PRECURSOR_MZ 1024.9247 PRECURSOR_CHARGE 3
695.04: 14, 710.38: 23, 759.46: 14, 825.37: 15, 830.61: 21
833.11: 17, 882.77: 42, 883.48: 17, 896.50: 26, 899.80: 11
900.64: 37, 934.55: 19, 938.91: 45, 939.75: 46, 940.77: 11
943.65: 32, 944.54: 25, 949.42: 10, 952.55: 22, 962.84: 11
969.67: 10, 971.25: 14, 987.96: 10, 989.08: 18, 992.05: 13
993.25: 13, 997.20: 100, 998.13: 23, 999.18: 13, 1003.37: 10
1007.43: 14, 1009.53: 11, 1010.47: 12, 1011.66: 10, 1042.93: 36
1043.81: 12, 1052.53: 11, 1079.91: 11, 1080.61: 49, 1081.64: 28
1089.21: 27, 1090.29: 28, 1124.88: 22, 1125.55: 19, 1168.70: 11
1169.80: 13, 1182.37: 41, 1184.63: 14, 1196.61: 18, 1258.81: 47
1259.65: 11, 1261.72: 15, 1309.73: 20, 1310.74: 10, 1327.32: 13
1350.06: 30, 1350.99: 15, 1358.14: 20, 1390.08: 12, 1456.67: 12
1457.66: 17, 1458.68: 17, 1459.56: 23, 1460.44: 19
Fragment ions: 710.38: y4 | 825.37: y5 | 896.50: y6 | 1010.47: y7 | 1196.61: y8 | 1309.73: y9 | 997.20: y15++ | 1327.32: y21++ | 759.46: b4 | 830.61: b5 | 943.65: b6 | 1080.61: b7 | 695.04: b10++ | 833.11: b12++ | 882.77: b13++ | 938.91: b14++ | 1089.21: b16++ | 1124.88: b17++ | 1182.37: b18++ | 1081.64: b7 isotope | 1310.74: y9 isotope
Top hit: (tmtpro)-DLLLAIHPPNYIVLWNADTGTK(tmtpro) [90%]
Modified residues: a TMTpro tag on the N-terminus and a TMTpro tag on K22
Elemental formula: C131[13C]14H228N30[15N]4O38
Calculated monoisotopic mass: 3071.7305 Da
Mass error: +7.1 ppm
Matched intensity: 44%
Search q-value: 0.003
Protein: WD repeat-containing protein 11 (WDR11, Q9BZH6)
Location: 130-151
Species: Homo sapiens

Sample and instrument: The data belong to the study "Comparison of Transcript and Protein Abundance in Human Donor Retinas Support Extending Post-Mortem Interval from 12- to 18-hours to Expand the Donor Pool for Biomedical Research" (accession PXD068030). The sample derives from Homo sapiens. enzyme=trypsin. The instrument was Orbitrap Eclipse, and the fragmentation method was CID. Fragments were measured at unit resolution, so match them within 0.5 m/z.